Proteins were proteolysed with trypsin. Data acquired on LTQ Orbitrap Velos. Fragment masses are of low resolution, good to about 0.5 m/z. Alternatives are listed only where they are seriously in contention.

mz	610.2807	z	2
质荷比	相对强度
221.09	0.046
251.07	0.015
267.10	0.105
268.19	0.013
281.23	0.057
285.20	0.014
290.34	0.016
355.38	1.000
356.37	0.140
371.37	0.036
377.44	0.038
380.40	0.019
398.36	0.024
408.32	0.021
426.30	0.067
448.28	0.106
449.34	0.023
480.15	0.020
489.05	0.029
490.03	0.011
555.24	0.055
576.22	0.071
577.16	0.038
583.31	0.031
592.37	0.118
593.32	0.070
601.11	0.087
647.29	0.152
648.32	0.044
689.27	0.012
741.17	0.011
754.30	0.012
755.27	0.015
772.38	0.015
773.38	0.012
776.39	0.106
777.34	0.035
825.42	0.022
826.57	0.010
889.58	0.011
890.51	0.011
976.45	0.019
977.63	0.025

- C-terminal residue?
  R, that is, arginine.

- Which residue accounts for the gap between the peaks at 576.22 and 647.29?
  The match is alanine (A): gap 71.07, residue mass 71.04.

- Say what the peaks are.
  426.30 b4-H2O, 448.28 y4, 449.34 y4 13C, 555.24 b5-H2O, 576.22 y5, 601.11 prec-H2O++, 647.29 y6, 648.32 y6 13C, 772.38 b7, 776.39 y7, 777.34 y7 13C, 825.42 b8-H2O, 826.57 b8-H2O 13C

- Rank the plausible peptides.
  ENSLEAQASDR (prob. 0.99)

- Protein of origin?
  NAD(P)H-quinone oxidoreductase subunit O (ndhO, P74771), residues 19 to 29.

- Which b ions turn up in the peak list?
  b7.

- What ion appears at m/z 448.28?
  The ion observed at m/z 448.28 is y4. It represents the last 4 residues (ASDR), charge 1+.

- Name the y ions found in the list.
  y4, y5, y6 and y7.